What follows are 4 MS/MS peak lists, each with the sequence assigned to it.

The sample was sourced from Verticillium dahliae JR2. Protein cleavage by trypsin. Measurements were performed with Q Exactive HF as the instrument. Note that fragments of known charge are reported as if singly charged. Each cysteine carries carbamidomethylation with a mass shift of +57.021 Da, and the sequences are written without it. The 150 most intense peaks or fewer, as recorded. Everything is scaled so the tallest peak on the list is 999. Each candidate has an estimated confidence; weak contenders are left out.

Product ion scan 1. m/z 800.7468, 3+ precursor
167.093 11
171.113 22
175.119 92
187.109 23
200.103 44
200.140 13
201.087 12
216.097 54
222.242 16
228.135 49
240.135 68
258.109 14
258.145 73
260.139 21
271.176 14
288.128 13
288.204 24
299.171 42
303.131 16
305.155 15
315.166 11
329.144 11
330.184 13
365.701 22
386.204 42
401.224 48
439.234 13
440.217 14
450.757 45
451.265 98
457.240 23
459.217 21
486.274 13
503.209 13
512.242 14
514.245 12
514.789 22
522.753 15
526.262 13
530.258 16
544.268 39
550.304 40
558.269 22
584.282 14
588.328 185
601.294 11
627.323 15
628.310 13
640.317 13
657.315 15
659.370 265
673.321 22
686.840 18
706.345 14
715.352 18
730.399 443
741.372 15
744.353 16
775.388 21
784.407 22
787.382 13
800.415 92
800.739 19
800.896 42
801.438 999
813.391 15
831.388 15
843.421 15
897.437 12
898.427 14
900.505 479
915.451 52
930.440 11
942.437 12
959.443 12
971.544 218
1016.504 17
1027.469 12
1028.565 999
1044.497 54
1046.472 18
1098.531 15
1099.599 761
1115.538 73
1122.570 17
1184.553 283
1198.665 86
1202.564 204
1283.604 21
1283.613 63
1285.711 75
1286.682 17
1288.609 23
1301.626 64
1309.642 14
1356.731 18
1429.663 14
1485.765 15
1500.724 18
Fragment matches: int VA (171.113), y(1) (175.119), int SV (187.109), int AGA (200.103), int AE (201.087), int TN (216.097), int VAG (228.135), b(3)-H2O (240.135), int QE (258.109), b(3) (258.145), y(2)-NH3 (271.176), y(2) (288.204), int VAGA (299.171), int TNS (303.131), int VTN (315.166), int QEA (329.144), y(5)^2+ (330.184), y(6)^2+ (365.701), int EKQ (386.204), y(7)^2+ (401.224), y(8)^2+ (450.757), y(3) (451.265), int AEKQ (457.240), b(5) (459.217), y(9)^2+ (486.274), b(6)-H2O (512.242), b(10)-NH3^2+ (514.245), y(10)^2+ (514.789), b(10)^2+ (522.753), b(6) (530.258), y(11)^2+ (550.304), b(11)^2+ (558.269), y(4) (588.328), y(5) (659.370), b(14)^2+ (686.840), b(15)-H2O^2+ (706.345), b(15)^2+ (715.352), y(6) (730.399), y(7)-NH3 (784.407), b(8) (787.382), b(9)-H2O (897.437), b(9)-NH3 (898.427), y(8) (900.505), b(9) (915.451), y(9) (971.544), a(10) (1016.504), b(10)-NH3 (1027.469), y(10) (1028.565), b(10) (1044.497), y(11) (1099.599), b(11) (1115.538), y(22)^2+ (1122.570), b(12)-H2O (1184.553), y(12) (1198.665), b(12) (1202.564), b(13)-H2O (1283.613), y(13) (1285.711), b(13) (1301.626), y(14) (1356.731), y(15) (1485.765), b(16) (1500.724)
Sequences that fit:
- GVTNSAEKQEASVAGAVAAAHYIR: 99%
Calculated monoisotopic mass: 2399.2193 Da
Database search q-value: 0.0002
From protein: Fructose-bisphosphate aldolase (BJF96_g46, A0A2J8D910)
Protein's organism: Verticillium dahliae

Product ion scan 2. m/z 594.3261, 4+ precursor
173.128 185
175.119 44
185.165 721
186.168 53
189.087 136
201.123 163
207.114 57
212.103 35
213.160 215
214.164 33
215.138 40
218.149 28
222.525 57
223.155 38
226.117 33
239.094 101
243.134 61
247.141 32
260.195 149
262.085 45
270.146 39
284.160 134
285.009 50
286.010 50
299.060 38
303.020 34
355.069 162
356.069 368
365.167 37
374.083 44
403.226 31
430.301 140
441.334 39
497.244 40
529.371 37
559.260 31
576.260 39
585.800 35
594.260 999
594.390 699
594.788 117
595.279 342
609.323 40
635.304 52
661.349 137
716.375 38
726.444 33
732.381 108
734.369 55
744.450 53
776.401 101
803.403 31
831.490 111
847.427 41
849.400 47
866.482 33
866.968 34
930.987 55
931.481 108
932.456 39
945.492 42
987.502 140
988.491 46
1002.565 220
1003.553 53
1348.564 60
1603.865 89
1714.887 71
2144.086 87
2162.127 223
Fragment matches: a(2) (185.165), a(2) iso1 (186.168), b(2) (213.160), b(2) iso1 (214.164), y(2) (260.195), y(4) (430.301), y(5) (529.371), y(7)-H2O (726.444), y(7) (744.450), y(8) (831.490), y(17)^2+ (930.987), y(17)^2+ iso1 (931.481), y(10) (1002.565), y(15) (1603.865), y(16)-NH3 (1714.887), y(20)-H2O (2144.086), y(20) (2162.127)
Sequences that fit:
- IVTSIEQKEESKGNSSQVGLIK: 90%
Calculated monoisotopic mass: 2373.2751 Da
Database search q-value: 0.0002
From protein: 14-3-3 domain-containing protein (BJF96_g4740, A0A444S428)
Protein's organism: Verticillium dahliae

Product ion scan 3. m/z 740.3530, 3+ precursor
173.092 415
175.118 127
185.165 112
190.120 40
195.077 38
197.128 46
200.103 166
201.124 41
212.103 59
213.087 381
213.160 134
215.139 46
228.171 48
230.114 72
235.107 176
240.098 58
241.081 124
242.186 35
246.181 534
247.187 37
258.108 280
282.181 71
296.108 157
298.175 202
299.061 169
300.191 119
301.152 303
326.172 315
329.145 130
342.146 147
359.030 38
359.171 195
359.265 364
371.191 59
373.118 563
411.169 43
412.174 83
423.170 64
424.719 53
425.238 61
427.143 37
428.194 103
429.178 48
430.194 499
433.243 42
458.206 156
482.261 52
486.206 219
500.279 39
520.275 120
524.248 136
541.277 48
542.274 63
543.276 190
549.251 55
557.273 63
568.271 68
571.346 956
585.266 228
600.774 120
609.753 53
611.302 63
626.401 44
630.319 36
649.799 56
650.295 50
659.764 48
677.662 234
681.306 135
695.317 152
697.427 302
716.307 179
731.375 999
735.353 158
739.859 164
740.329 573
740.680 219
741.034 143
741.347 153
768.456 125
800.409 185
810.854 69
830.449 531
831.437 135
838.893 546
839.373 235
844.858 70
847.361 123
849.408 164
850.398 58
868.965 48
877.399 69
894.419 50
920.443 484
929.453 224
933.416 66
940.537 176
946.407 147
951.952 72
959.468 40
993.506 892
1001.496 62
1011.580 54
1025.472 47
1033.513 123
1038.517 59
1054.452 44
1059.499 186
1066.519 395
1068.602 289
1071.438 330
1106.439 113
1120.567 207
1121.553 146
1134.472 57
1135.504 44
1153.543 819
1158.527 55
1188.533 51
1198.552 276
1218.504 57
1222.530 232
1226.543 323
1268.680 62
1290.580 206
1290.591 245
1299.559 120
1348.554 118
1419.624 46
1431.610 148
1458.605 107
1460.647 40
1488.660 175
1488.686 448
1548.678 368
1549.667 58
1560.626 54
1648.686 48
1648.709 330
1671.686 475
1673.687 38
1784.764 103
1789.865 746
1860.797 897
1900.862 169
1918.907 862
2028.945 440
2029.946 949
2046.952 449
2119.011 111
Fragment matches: b(2) (173.092), int IV-CO (185.165), int AQ (200.103), int PD (213.087), int IV (213.160), y(2)-H2O (228.171), int QE-CO (230.114), int QE-H2O (240.098), int IK (242.186), y(2) (246.181), y(2) iso1 (247.187), int QE (258.108), b(3) (301.152), int PDI (326.172), int AQE (329.145), y(3) (359.265), int QEI (371.191), int CPD (373.118), int CYV (423.170), int PDIV (425.238), int EHC (427.143), b(4) (430.194), int KEEH (524.248), b(5) (543.276), y(9)-H2O^2+ (568.271), y(5) (571.346), b(11)^2+ (695.317), y(6) (731.375), b(7) (800.409), y(7) (830.449), y(13)^2+ (838.893), b(8) (929.453), y(8) (993.506), a(9) (1038.517), y(17)^2+ (1059.499), b(9) (1066.519), y(9) (1153.543), a(10) (1198.552), b(10) (1226.543), y(10) (1290.591), y(11) (1419.624), b(12) (1488.686), y(12) (1548.678), b(13) (1648.709), y(14) (1789.865), b(15) (1860.797), y(15) (1918.907), y(16)-H2O (2028.945), y(16)-NH3 (2029.946), y(16) (2046.952)
Sequences that fit:
- TAQEIKEEHCYVCPDIVK: 99%
Calculated monoisotopic mass: 2218.0398 Da
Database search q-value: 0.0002

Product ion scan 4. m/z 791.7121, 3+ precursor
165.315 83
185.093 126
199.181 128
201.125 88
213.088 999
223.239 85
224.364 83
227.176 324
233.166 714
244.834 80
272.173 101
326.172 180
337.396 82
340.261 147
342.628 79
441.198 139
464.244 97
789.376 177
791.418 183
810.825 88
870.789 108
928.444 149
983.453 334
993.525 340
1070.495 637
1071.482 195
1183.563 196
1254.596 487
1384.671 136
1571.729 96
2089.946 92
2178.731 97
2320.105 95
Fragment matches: a(2) (233.166), int PDI (326.172), int PDID (441.198), y(6) (789.376), y(8) (983.453), y(9) (1070.495), y(10) (1183.563), y(11) (1254.596), y(14) (1571.729)
Sequences that fit:
- LFPDIDTSTEALSGHDEEQIR: 90%
Calculated monoisotopic mass: 2372.1132 Da
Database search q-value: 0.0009
From protein: isopentenyl-diphosphate Delta-isomerase (BJF96_g8533, A0A2J8DLL3)
Protein's organism: Verticillium dahliae